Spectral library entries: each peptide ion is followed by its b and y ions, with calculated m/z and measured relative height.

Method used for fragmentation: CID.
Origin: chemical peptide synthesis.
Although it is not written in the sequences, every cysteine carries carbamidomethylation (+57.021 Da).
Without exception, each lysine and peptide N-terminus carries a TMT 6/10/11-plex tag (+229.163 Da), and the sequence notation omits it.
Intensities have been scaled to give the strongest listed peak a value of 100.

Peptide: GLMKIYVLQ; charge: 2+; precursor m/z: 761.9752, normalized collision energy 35
- 287.192, int 1.00 b1
- 444.791, int 5.00 b4++
- 501.333, int 9.00 b5++
- 522.292, int 2.00 y4
- 531.316, int 2.00 b3
- 582.864, int 42.99 b6++
- 618.883, int 10.00 y8++
- 632.399, int 75.98 b7++
- 688.941, int 100.00 b8++
- 888.574, int 4.00 b4
- 992.634, int 3.00 y6
- 1001.658, int 3.00 b5
- 1123.675, int 2.00 y7
- 1164.722, int 3.00 b6
- 1263.790, int 4.00 b7
- 1376.874, int 2.00 b8

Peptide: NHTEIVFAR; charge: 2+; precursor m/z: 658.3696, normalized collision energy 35
- 246.156, int 5.00 y2
- 303.192, int 2.00 y5++
- 344.213, int 52.98 b1
- 356.185, int 28.00 b4++
- 393.224, int 15.00 y3
- 412.727, int 71.00 b5++
- 462.261, int 66.02 b6++
- 481.272, int 33.01 b2
- 486.767, int 8.00 y8++
- 492.293, int 16.00 y4
- 535.795, int 30.00 b7++
- 571.314, int 18.99 b8++
- 582.320, int 16.00 b3
- 605.377, int 100.00 y5
- 711.362, int 81.98 b4
- 734.420, int 23.00 y6
- 824.446, int 45.00 b5
- 835.467, int 58.01 y7
- 923.515, int 62.01 b6
- 972.526, int 81.01 y8
- 1070.583, int 33.01 b7
- 1141.620, int 42.99 b8

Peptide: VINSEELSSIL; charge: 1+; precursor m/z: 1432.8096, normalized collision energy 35
- 442.323, int 5.13 b2
- 556.366, int 10.25 b3
- 643.398, int 7.69 b4
- 772.440, int 33.33 b5
- 901.483, int 84.62 b6
- 1014.567, int 100.00 b7
- 1101.599, int 84.62 b8
- 1188.631, int 64.11 b9
- 1301.715, int 69.24 b10

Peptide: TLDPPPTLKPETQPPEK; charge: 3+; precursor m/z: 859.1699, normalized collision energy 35
- 331.218, int 1.00 b1
- 376.276, int 1.00 y1
- 444.302, int 2.00 b2
- 559.329, int 42.99 b3
- 699.424, int 10.00 y4
- 711.442, int 4.00 b9++
- 756.445, int 1.00 y9++
- 827.482, int 1.00 y5
- 863.511, int 4.00 y11++
- 912.038, int 2.00 y12++
- 928.530, int 1.00 y6
- 939.043, int 3.00 b13++
- 960.564, int 3.00 y13++
- 1009.090, int 100.00 y14++
- 1154.625, int 6.00 y8

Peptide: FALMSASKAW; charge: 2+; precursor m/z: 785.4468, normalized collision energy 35
- 377.239, int 27.00 b1
- 448.276, int 38.99 b2
- 505.271, int 4.00 y7++
- 561.360, int 54.00 b3
- 597.331, int 9.00 y9++
- 633.392, int 29.00 y3
- 647.883, int 100.00 b8++
- 683.402, int 91.02 b9++
- 692.400, int 77.98 b4
- 720.424, int 35.01 y4
- 779.432, int 4.00 b5
- 791.461, int 8.00 y5
- 850.469, int 16.00 b6
- 878.493, int 46.00 y6
- 937.501, int 12.00 b7
- 1009.534, int 54.00 y7
- 1122.618, int 27.00 y8
- 1193.655, int 31.01 y9

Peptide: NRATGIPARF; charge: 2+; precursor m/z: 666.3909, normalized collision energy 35
- 322.187, int 2.82 y2
- 344.213, int 7.04 b1
- 365.214, int 4.23 b5++
- 421.756, int 9.86 b6++
- 470.282, int 12.67 b7++
- 490.277, int 21.13 y4
- 494.788, int 4.23 y9++
- 500.314, int 16.91 b2
- 505.801, int 11.27 b8++
- 571.351, int 18.31 b3
- 583.851, int 100.00 b9++
- 603.361, int 4.23 y5
- 660.383, int 5.63 y6
- 672.399, int 2.82 b4
- 729.421, int 11.27 b5
- 761.430, int 9.86 y7
- 832.468, int 39.43 y8
- 842.505, int 50.68 b6
- 939.557, int 1.41 b7
- 988.569, int 2.82 y9
- 1010.594, int 18.31 b8

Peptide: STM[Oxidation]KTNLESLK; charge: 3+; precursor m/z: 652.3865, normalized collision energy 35
- 376.276, int 25.00 y1
- 569.321, int 25.00 b6++
- 576.392, int 50.00 y3
- 625.863, int 100.00 b7++
- 690.384, int 50.00 b8++
- 705.434, int 25.00 y4

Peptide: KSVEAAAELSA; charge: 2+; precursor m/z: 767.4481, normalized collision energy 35
- 487.308, int 14.00 b5++
- 522.826, int 13.00 b6++
- 558.345, int 25.00 b7++
- 587.428, int 13.00 b1
- 622.866, int 100.00 b8++
- 674.460, int 12.00 b2
- 679.408, int 74.02 b9++
- 722.924, int 52.98 b10++
- 773.529, int 1.00 b3
- 902.571, int 3.00 b4
- 947.468, int 7.00 y10
- 973.608, int 5.00 b5
- 1044.645, int 3.00 b6
- 1115.682, int 4.00 b7
- 1244.725, int 2.00 b8

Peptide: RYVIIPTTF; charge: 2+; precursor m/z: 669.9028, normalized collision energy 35
- 267.134, int 11.00 y2
- 368.182, int 1.00 y3
- 381.247, int 8.00 b4++
- 386.271, int 2.00 b1
- 437.789, int 21.00 b5++
- 465.234, int 28.00 y4
- 486.316, int 22.00 b6++
- 536.839, int 22.00 b7++
- 549.335, int 1.00 b2
- 578.318, int 31.01 y5
- 587.363, int 30.00 b8++
- 648.403, int 15.00 b3
- 761.487, int 24.00 b4
- 874.571, int 100.00 b5
- 1072.672, int 9.00 b7
- 1173.719, int 1.00 b8